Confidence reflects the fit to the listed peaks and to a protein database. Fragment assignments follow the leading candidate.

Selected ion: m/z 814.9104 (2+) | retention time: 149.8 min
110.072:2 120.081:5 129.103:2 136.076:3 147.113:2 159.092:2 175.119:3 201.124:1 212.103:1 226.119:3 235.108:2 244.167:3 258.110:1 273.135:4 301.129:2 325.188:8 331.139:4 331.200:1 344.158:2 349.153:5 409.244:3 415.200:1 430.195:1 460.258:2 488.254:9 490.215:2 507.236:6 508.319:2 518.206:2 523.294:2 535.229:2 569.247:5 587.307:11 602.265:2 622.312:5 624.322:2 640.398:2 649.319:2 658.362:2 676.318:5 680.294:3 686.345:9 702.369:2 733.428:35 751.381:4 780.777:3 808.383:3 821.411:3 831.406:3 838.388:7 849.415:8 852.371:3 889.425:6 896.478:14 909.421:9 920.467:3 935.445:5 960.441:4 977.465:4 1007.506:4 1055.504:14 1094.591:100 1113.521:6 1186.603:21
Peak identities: y1 147.11; y3 409.24; y4 508.32; y6 733.43; y7 896.48; y9 1094.59; b2 235.11; b3 349.15; b4 535.23; y1-H2O 129.10; b3-H2O 331.14; b4-NH3 518.21; a4 507.24; internal PQ 226.12; internal NW-CO 273.14; internal NW 301.13; internal PQV 325.19; internal YPQV 488.25; Imm-F 120.08; Imm-Y 136.08; Imm-W 159.09
Candidate: FSNWPTYPQVYVK, confident, 99%
Modifications: none | Chemical formula: C80H109N17O20 | Calculated mass: 1627.8035 Da | Precursor mass error: +1.7 ppm | Explained intensity: 54% | Cleavages seen: 8 of 12 | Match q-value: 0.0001 | Source protein: Glutaredoxin domain-containing protein (BN1205_035940, B9PNS0) | Order not fixed by the main ion series: F1-S2, P5-T6, P8-Q9, Y11-V12

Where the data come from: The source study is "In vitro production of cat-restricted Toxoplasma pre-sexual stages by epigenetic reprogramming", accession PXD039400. The study covers Homo sapiens and Toxoplasma gondii RH. Conditions of this sample: strain: RH AP2XII-1 mAID / AP2XI-2 mAID; material: infected human foreskin fibroblast cells; genotype: AP2XII-1 and AP2XI-2 conditional double knockdown (auxin-inducible degron); treatment: indole-3-acetic acid (AP2 depletion); time: 48 h; medium: DMEM with 10% fetal bovine serum. Peptides were generated by digestion with trypsin. For these measurements the instrument was Q Exactive HF.